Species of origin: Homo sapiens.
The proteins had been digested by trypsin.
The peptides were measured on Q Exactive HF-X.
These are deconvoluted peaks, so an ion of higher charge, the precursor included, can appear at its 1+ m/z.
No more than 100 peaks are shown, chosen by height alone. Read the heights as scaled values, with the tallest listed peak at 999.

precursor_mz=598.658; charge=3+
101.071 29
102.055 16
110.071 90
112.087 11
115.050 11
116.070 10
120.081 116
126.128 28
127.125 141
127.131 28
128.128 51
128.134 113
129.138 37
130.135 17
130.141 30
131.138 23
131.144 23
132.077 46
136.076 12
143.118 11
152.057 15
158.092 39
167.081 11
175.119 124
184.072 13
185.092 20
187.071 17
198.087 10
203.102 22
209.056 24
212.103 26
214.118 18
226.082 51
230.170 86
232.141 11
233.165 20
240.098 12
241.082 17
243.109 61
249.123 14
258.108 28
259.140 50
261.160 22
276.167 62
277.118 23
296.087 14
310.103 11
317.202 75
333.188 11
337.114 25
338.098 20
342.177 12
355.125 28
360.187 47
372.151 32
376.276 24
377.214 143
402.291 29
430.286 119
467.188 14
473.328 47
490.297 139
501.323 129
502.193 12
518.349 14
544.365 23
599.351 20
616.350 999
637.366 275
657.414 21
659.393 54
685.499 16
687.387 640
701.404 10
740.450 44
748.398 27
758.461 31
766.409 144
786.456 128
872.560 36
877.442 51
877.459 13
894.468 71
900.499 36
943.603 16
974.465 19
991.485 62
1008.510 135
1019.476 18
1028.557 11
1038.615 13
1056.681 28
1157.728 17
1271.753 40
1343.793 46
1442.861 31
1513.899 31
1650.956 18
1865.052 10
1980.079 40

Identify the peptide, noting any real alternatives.
[TMT6plex]-SLADAVNQEFLTTR 0.99

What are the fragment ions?
616.350  b4+
687.387  b5+
637.366  y5+
766.409  y6+
377.214  y3+
127.125  tag reporter
490.297  y4+
1008.510  y8+
501.323  b3+
786.456  b6+
175.119  y1+
430.286  b2+
120.081  imm F
128.134  tag reporter
230.170  whole tag
317.202  b1+
894.468  y7+
276.167  y2+
991.485  y8-NH3+
243.109  int NQ
659.393  a5+
877.442  y7-NH3+
128.128  tag reporter
259.140  y2-NH3+
473.328  a3+
360.187  y3-NH3+
158.092  y1-NH3+
129.138  tag reporter
900.499  b7+
372.151  int NQE
758.461  a6+
130.141  tag reporter
101.071  imm Q
402.291  a2+
126.128  tag reporter
258.108  int QE
127.131  tag reporter
748.398  y6-H2O+
131.138  tag reporter
131.144  tag reporter
277.118  int EF
261.160  int FL
203.102  int TT
233.165  int FL-CO
185.092  int TT-H2O
214.118  int VN
130.135  tag reporter
187.071  int AD
102.055  imm E
249.123  int EF-CO
342.177  int VNQ
240.098  int QE-H2O
112.087  imm R-NH3
1028.557  b8+

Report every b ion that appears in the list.
b1, b2, b3, b4, b5, b6, b7 and b8.